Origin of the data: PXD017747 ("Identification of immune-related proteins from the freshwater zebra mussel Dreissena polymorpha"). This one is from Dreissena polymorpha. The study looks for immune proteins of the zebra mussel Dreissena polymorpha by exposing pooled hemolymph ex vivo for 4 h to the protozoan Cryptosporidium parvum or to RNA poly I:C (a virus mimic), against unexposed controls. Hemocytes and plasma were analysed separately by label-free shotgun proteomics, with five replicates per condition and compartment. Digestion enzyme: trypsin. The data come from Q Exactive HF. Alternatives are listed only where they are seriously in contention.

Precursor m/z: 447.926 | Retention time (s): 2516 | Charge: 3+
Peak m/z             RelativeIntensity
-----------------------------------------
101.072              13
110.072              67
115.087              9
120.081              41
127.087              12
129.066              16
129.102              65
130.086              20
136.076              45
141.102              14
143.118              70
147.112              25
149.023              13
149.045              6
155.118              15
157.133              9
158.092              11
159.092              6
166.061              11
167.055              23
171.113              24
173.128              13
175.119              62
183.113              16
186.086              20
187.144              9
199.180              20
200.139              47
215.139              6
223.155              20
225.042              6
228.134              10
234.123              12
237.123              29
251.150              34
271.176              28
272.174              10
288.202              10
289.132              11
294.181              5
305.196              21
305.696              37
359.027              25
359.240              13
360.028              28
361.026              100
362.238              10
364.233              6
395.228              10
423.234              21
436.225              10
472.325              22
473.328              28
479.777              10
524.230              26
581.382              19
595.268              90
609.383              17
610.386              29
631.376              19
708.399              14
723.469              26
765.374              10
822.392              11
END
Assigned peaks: -
Best hit: none found
Measured neutral mass: 1340.756 Da